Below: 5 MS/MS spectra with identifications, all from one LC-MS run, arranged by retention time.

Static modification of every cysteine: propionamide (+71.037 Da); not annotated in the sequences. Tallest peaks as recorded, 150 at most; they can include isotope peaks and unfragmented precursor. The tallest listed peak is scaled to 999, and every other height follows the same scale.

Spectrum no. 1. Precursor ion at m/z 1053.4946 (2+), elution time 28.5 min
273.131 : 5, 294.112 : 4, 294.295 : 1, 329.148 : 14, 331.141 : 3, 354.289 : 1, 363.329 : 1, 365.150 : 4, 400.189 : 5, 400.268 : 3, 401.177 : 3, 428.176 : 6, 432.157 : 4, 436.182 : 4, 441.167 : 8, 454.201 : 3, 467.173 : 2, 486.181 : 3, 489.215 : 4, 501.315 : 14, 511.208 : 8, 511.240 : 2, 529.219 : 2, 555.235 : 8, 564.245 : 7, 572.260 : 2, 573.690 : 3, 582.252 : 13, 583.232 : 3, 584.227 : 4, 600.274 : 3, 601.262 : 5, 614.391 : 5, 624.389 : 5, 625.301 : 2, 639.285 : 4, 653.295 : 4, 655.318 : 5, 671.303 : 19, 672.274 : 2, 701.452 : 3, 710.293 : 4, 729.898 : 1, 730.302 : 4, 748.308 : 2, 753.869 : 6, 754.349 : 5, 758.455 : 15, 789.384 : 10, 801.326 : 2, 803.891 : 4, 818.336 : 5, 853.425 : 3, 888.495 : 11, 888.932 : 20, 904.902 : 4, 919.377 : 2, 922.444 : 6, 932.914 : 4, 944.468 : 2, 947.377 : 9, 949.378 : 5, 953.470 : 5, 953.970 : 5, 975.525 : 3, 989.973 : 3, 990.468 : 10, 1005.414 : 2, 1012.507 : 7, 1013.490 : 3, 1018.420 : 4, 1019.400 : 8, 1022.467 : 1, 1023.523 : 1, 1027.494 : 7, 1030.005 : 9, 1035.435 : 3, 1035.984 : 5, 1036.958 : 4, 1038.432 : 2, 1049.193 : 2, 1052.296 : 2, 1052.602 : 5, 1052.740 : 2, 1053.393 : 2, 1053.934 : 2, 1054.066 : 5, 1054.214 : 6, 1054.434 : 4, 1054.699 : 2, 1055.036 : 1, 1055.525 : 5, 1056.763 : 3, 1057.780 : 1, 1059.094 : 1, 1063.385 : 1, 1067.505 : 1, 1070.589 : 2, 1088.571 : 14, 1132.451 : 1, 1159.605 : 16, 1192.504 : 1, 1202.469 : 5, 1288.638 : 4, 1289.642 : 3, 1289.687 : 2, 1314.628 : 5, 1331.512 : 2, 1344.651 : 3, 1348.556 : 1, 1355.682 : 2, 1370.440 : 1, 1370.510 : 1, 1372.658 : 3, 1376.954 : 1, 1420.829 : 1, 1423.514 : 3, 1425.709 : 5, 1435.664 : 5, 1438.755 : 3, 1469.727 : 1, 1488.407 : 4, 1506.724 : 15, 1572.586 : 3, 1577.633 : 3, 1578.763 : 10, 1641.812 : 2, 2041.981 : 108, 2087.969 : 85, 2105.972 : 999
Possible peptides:
  EAEAQAAM(+15.99)EANSEGSLTRPK, probability 0.90
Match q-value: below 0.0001
Ions assigned: y3 at 400.268 | y4 at 501.315 | b6-H2O at 582.252 | b6-NH3 at 583.232 | b7-H2O at 653.295 | b7 at 671.303 | y14++ at 753.869 | y7 at 758.455 | y15++ at 789.384 | b8 at 818.336 | y17++ at 888.932 | b9 at 947.377 | b10 at 1018.420 | y10 at 1088.571 | b11 at 1132.451 | y11 at 1159.605 | b12-NH3 at 1202.469 | b13-NH3 at 1331.512 | y14 at 1506.724 | y16-CH4SO at 1641.812 | prec at 2105.972

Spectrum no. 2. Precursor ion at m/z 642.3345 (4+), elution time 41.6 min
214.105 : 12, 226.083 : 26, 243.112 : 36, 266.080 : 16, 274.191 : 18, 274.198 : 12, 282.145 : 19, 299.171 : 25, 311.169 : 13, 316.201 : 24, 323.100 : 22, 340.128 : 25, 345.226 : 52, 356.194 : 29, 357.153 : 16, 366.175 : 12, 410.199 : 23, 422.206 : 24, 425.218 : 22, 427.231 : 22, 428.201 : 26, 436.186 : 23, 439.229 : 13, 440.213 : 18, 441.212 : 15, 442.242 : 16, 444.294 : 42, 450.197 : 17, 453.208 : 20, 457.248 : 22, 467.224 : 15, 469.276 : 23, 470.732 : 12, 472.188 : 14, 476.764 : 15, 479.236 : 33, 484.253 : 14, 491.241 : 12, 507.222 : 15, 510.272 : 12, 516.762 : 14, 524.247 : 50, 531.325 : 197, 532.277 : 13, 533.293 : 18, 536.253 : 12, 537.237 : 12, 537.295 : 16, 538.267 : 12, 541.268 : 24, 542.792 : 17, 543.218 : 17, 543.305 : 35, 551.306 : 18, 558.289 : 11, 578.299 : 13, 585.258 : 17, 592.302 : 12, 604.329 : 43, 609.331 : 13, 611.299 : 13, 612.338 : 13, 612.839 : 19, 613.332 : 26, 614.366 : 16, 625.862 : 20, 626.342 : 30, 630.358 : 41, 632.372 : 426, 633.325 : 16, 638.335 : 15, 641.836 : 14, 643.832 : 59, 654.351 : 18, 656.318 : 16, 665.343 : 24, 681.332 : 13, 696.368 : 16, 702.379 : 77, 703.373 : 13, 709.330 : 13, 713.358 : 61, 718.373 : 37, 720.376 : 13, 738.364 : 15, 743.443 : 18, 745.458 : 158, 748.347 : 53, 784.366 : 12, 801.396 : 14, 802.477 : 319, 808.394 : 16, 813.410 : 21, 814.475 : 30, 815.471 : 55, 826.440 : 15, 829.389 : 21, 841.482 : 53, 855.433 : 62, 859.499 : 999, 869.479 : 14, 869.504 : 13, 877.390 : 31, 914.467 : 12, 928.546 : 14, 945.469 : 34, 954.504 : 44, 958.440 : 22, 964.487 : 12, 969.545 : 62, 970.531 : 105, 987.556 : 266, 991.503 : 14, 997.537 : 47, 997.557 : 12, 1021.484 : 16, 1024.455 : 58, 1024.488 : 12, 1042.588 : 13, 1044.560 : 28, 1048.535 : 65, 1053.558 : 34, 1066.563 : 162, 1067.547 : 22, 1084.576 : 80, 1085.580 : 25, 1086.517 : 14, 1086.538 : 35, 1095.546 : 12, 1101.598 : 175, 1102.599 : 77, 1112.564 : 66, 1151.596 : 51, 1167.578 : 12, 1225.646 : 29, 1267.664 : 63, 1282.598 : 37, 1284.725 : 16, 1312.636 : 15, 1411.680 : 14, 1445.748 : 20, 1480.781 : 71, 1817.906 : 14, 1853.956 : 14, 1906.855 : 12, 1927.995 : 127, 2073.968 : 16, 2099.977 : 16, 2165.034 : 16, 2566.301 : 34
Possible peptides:
  KSSSSVHLMEPQTTVVHNATDGIK, probability 0.90
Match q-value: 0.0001
Ions assigned: b9-NH3++ at 470.732 | b9++ at 479.236 | y5 at 533.293 | b15+++ at 538.267 | b6-H2O at 558.289 | b11++ at 592.302 | y6 at 604.329 | b12++ at 656.318 | b7 at 713.358 | y7 at 718.373 | y23+++ at 813.410 | b8 at 826.440 | y8 at 855.433 | y9 at 954.504 | y10 at 1053.558 | b10 at 1086.538 | y22-NH3++ at 1167.578 | y14 at 1480.781 | y17 at 1853.956 | prec at 2566.301

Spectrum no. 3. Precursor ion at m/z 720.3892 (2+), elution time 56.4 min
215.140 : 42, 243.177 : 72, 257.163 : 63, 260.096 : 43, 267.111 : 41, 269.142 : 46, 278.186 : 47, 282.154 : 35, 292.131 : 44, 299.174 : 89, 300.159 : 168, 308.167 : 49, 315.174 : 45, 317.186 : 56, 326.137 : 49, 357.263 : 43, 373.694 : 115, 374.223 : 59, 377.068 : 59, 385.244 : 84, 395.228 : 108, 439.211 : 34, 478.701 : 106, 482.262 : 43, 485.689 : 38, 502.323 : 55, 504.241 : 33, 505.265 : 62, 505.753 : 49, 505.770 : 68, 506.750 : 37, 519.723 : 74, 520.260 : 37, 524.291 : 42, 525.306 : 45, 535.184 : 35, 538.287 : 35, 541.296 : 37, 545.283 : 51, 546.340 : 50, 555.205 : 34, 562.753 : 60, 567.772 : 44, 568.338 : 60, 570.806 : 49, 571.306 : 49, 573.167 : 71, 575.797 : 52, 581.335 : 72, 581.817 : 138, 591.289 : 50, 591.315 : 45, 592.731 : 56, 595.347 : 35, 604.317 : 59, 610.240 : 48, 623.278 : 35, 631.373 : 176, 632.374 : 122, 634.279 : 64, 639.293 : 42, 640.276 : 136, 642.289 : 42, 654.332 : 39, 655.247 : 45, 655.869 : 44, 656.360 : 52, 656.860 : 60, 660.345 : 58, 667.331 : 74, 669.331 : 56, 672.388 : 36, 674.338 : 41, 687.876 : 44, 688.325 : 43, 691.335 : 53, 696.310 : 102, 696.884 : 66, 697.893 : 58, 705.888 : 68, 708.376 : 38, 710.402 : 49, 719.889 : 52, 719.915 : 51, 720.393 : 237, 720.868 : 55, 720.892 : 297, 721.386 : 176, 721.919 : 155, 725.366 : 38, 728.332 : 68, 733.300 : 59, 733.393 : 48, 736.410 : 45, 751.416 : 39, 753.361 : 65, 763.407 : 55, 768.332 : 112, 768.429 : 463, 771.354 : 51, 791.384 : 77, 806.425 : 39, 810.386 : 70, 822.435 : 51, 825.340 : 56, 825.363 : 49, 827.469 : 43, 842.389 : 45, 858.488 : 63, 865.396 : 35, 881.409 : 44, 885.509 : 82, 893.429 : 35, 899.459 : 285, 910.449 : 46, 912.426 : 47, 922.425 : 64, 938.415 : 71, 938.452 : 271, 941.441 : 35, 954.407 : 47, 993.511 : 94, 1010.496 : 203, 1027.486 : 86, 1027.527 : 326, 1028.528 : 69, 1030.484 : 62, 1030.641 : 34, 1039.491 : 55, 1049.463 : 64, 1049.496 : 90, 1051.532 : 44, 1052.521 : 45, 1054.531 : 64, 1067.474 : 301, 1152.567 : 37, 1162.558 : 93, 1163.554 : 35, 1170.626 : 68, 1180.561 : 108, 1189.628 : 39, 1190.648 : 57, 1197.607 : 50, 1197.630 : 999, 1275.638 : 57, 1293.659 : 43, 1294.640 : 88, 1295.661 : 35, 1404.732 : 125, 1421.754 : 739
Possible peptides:
  EIGLQMHEELLK, probability 0.99
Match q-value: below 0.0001
Ions assigned: a2 at 215.140 | internal HE at 267.111 | internal GLQ at 299.174 | b3 at 300.159 | b4-H2O at 395.228 | y4 at 502.323 | y8-H2O++ at 505.265 | y8-NH3++ at 505.753 | y8-H2O++ M+1 at 505.770 | b5 at 541.296 | y9++ at 570.806 | y9++ M+1 at 571.306 | y5 at 631.373 | y5 M+1 at 632.374 | b6-H2O at 654.332 | y11++ at 655.869 | y6 at 768.429 | b7-H2O at 791.384 | y7 at 899.459 | a8 at 910.449 | b8 at 938.452 | y8-NH3 at 1010.496 | y8 at 1027.527 | y8 M+1 at 1028.528 | a9 at 1039.491 | b9-H2O at 1049.463 | b9 at 1067.474 | a10 at 1152.567 | b10-H2O at 1162.558 | b10-H2O M+1 at 1163.554 | b10 at 1180.561 | y10 at 1197.630 | b11-H2O at 1275.638 | b11 at 1293.659

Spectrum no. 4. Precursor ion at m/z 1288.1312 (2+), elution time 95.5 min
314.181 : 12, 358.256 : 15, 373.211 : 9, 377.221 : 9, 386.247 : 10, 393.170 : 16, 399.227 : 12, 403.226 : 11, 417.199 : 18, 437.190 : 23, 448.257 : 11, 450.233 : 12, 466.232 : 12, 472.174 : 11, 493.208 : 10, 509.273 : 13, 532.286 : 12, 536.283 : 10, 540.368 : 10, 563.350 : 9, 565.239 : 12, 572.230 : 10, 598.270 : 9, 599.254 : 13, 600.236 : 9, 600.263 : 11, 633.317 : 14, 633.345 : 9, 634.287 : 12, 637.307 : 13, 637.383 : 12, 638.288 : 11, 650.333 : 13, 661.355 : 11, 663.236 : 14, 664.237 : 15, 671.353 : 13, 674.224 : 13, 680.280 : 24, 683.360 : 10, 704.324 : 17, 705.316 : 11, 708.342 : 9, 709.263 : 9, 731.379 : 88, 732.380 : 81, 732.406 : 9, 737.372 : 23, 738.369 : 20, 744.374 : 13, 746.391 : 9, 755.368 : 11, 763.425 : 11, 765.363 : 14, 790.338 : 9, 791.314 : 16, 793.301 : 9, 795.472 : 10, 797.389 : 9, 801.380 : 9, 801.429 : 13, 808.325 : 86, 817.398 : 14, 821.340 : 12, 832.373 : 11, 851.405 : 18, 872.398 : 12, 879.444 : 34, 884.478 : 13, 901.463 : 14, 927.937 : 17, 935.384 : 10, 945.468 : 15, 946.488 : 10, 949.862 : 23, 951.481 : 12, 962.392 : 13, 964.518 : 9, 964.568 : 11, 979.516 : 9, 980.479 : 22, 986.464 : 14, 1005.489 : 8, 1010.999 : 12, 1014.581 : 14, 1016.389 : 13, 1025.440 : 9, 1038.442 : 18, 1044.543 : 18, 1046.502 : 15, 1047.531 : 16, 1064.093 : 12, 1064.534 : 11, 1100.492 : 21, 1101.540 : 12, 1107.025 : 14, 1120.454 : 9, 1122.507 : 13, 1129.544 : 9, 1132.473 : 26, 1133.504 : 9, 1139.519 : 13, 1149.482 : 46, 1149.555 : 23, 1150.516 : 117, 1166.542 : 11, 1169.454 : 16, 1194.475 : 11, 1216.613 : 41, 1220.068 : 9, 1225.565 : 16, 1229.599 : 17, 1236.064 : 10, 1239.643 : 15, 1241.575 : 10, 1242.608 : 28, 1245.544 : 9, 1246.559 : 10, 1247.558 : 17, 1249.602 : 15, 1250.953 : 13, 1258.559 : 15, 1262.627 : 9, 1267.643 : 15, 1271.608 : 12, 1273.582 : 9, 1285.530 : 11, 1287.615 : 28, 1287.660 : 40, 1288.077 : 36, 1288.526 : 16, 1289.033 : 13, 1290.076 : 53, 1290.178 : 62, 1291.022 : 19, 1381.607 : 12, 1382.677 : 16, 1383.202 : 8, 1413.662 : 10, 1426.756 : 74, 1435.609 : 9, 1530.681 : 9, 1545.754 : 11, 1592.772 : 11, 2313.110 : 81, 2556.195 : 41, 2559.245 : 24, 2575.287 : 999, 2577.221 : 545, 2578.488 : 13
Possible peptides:
  VYCENQPMLPIGLSDIPGEAMVK, probability 0.90
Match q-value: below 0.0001
Ions assigned: y3 at 377.221 | b3 at 437.190 | y4 at 448.257 | b5-NH3 at 663.236 | b5 at 680.280 | y7 at 731.379 | y7 M+1 at 732.380 | b6-NH3 at 791.314 | b6 at 808.325 | y17++ at 884.478 | y10 at 1046.502 | b9-NH3 at 1132.473 | b9 at 1149.482 | y12 at 1216.613 | y22-H2O++ at 1229.599 | b10 at 1246.559 | y14 at 1426.756 | y21 at 2313.110

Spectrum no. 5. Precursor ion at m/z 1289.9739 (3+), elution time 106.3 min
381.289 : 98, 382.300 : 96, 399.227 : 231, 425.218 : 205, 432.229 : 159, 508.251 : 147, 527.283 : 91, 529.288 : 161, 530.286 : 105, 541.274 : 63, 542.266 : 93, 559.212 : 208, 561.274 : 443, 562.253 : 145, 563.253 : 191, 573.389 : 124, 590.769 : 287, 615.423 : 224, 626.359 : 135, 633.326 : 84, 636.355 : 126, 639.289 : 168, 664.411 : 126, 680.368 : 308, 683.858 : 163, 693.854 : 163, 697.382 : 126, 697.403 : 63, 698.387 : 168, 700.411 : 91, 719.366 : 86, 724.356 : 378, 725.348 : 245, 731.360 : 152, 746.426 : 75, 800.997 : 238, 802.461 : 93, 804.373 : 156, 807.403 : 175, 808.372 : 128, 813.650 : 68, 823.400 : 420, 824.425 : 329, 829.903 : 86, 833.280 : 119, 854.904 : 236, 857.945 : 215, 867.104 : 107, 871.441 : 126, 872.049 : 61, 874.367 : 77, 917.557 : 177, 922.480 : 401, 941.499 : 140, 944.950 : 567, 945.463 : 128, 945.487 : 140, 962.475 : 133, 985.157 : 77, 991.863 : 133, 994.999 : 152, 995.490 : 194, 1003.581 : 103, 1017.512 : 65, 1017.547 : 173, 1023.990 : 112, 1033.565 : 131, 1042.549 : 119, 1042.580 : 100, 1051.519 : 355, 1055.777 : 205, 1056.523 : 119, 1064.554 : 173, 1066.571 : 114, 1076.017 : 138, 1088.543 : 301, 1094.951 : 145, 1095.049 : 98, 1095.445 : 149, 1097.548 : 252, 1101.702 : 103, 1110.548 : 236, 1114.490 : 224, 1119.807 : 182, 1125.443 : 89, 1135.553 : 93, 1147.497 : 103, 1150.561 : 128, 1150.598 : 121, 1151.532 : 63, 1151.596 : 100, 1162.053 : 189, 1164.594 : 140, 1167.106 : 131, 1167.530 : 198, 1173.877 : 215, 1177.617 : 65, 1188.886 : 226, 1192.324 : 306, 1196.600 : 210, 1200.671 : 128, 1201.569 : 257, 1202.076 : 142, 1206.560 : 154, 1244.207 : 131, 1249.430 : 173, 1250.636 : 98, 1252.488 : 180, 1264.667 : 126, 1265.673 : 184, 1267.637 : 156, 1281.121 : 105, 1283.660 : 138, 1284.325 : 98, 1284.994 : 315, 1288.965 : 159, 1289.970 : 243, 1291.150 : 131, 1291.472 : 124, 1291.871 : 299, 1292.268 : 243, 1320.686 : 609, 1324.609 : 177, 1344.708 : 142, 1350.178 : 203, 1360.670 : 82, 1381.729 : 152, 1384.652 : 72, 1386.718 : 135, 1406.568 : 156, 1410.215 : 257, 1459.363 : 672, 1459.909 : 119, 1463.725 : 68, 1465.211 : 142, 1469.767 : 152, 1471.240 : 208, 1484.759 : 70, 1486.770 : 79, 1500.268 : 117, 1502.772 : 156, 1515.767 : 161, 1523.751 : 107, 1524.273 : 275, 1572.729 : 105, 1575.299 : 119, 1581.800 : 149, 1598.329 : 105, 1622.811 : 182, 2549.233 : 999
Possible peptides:
  IGEVQVACGLNQTVEEFVGELNFGLVEVVYEWAR, probability 0.90
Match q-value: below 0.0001
Ions assigned: b4 at 399.227 | y3 at 432.229 | b5 at 527.283 | y4 at 561.274 | b6 at 626.359 | b7-NH3 at 680.368 | b7 at 697.382 | y6 at 823.400 | b8 at 871.441 | y7 at 922.480 | y8 at 1051.519 | y9 at 1150.598 | y9 M+1 at 1151.596 | b12 at 1283.660 | prec-NH3+++ at 1284.325 | y11 at 1320.686 | y13 at 1581.800

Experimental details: The sample derives from Homo sapiens. Sample conditions: material: cerebral cortex; clinical group: Alzheimer disease; extract: sarkosyl-insoluble fraction. The peptides come from proteins digested with trypsin. Mass spectrometer used: timsTOF Pro.